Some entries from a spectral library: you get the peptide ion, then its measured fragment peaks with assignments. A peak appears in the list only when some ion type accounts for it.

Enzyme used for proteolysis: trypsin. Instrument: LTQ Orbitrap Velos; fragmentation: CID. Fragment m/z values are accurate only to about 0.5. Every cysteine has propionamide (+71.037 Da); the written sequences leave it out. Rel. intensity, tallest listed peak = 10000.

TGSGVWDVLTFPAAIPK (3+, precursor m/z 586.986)
(244.15 1521) (y2)
(298.69 1514) (y6++)
(372.37 1363) (y7++)
(402.06 1419) (b8++)
(422.86 1064) (y8++)
(458.31 1886) (b9++)
(479.44 1045) (y9++)
(508.79 2721) (b10++)
(520.00 545) (y10-H2O++)
(573.41 10000) (b11-H2O++)
(596.47 7937) (y6)
(597.41 712) (y6 iso1)
(666.54 926) (b13++)
(670.55 2277) (y12-H2O++)
(679.60 545) (y12++)
(702.00 3932) (b14++)
(703.39 997) (b7)
(743.53 4169) (y7)
(744.53 539) (y7 iso1)
(748.64 817) (y14-H2O++)
(758.58 4988) (b15++)
(784.41 813) (b8-H2O)
(791.99 1776) (y15-H2O++)
(801.13 520) (y15++)
(802.44 3408) (b8)
(844.58 4850) (y8)
(845.68 550) (y8 iso1)
(915.49 2125) (b9)
(957.64 636) (y9)
(998.55 2754) (b10-H2O)
(999.51 451) (b10-H2O iso1)
(1016.60 931) (b10)
(1163.71 595) (b11)
P(correct): 99%

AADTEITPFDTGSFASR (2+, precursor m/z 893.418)
(488.37 685) (b5)
(583.19 806) (b6-H2O)
(601.29 1216) (b6)
(624.33 643) (y6)
(674.46 410) (a7)
(684.40 1360) (b7-H2O)
(685.42 430) (b7-H2O iso1)
(702.33 2396) (b7)
(703.37 844) (b7 iso1)
(725.40 1053) (y7)
(764.84 439) (y14++)
(840.56 600) (y8)
(946.51 481) (b9)
(1044.47 476) (b10-NH3)
(1066.52 466) (y10-H2O)
(1084.52 10000) (y10)
(1085.51 3513) (y10 iso1)
(1185.62 6147) (y11)
(1186.60 2832) (y11 iso1)
(1219.59 411) (b12)
(1298.70 1453) (y12)
(1299.72 834) (y12 iso1)
P(correct): 99%

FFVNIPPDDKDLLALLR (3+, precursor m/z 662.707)
(267.05 613) (a2)
(295.06 626) (b2)
(472.34 512) (y4)
(528.92 508) (y9++)
(585.37 400) (y5)
(593.32 367) (a5)
(621.33 1290) (b5)
(622.39 409) (b5 iso1)
(635.13 399) (y11++)
(683.60 10000) (y12++)
(701.60 225) (b12++)
(740.17 1030) (y13++)
(797.16 3274) (y14++)
(846.71 5762) (y15++)
(920.29 239) (y16++)
P(correct): 99%